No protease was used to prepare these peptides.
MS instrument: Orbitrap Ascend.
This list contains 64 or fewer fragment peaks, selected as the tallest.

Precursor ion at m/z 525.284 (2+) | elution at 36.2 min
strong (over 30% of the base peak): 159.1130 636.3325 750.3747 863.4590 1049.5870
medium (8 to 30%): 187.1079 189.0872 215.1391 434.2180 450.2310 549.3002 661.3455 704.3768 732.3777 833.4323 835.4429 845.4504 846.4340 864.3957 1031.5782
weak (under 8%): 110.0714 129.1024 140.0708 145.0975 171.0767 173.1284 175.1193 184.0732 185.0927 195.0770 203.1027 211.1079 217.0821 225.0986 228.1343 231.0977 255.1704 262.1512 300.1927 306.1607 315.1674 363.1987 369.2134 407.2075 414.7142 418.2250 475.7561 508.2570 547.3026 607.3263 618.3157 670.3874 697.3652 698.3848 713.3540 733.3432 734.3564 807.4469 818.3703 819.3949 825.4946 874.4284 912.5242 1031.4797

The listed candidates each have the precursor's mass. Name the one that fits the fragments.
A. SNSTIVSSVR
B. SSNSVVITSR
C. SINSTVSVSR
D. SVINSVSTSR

It's D: SVINSVSTSR. The b and y ions that match come to 1 for A, 3 for B, 3 for C and 10 for D.

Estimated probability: 0.99
Peak labels: a2 (159.1130), internal ST-H2O (171.0767), y1 (175.1193), b2 (187.1079), internal ST (189.0872), internal IN (228.1343), y2 (262.1512), b3 (300.1927), internal INS (315.1674), y3 (363.1987), y4 (450.2310), y5 (549.3002), y6-H2O (618.3157), y6 (636.3325), y7-NH3 (733.3432), y7 (750.3747), y8-H2O (845.4504), y8-NH3 (846.4340), y8 (863.4590)